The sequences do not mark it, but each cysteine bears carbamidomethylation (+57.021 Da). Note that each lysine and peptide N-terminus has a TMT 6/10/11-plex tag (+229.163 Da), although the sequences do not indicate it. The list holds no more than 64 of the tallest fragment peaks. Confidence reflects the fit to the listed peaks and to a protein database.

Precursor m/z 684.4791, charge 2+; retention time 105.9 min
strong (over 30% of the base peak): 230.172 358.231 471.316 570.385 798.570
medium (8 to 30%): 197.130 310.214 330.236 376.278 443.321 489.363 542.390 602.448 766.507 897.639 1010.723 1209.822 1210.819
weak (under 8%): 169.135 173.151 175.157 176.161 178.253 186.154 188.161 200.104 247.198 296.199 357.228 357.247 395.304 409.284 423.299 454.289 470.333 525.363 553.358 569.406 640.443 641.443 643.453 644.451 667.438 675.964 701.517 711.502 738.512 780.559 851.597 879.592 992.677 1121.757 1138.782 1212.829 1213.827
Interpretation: QLVPVLLK
Conf.: 0.99
Modifications: only the fixed ones; Formula: C60[13C]8H120N12[15N]2O14; Calculated mass: 1366.9318 Da; Cleavages seen: 7 of 7; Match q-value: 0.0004; Precursor neutral mass: 1366.944 Da
Marked peaks:
169.135 → internal-VP-CO
197.130 → internal-VP
230.172 → cleaved tag
296.199 → internal-VPV
310.214 → internal-LVP
330.236 → a1
358.231 → b1
376.278 → y1
409.284 → internal-LVPV
423.299 → internal-PVLL
443.321 → a2
454.289 → b2-NH3
471.316 → b2
489.363 → y2
542.390 → a3
553.358 → b3-NH3
570.385 → b3
602.448 → y3
667.438 → b4
675.964 → precursor-NH3²⁺
701.517 → y4
738.512 → a5
766.507 → b5
798.570 → y5
851.597 → a6
879.592 → b6
897.639 → y6
992.677 → b7
1010.723 → y7

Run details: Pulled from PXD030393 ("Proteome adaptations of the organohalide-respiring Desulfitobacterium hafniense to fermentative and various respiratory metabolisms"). Organism of origin: Desulfitobacterium hafniense DCB-2. Sample details: strain: DCB-2; material: cells; extract: OFF-Gel peptide fraction; fraction: 12. The protease used was trypsin. Spectra from Orbitrap Fusion Lumos, fragmentation method HCD.